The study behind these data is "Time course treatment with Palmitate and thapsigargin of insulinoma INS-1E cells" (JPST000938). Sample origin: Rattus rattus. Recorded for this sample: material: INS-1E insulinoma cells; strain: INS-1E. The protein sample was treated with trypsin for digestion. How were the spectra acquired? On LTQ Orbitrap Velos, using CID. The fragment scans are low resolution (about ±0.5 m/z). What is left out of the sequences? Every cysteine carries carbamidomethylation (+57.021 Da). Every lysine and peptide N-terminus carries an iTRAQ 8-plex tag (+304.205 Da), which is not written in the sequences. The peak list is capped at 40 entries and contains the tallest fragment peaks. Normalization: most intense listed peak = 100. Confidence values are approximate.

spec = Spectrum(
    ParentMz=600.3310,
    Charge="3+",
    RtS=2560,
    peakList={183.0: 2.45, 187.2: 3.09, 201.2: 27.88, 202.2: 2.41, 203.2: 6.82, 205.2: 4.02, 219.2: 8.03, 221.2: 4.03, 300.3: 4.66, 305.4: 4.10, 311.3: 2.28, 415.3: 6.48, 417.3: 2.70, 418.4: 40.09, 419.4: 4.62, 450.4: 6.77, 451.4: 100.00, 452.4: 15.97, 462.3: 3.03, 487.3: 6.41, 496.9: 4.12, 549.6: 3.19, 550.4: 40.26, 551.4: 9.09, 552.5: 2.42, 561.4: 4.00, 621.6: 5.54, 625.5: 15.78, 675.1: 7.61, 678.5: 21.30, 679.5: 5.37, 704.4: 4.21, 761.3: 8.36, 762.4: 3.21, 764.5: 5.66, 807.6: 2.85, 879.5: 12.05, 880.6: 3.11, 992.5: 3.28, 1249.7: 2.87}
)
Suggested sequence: ICGEDLEGAVK
Estimated probability: 99%
Share of listed intensity explained: 72%
Protein: Endosome-lysosome associated apoptosis and autophagy regulator 1 (Elapor1, F1MAB2)
Neutral mass: 1797.971 Da
Residues whose order the peaks leave open: C2-E4
Fragment annotation:
y1	451.4
y2	550.4
b1	418.4
y4	678.5
y1 M+1	452.4
b9(2+)	625.5
b5	879.5
y2 M+1	551.4
b10(2+)	675.1
b4	764.5
y3	621.6
y4 M+1	679.5
b1 M+1	419.4
b6(2+)	496.9
b6	992.5
b5 M+1	880.6
b9	1249.7
y5	807.6
y3(2+)	311.3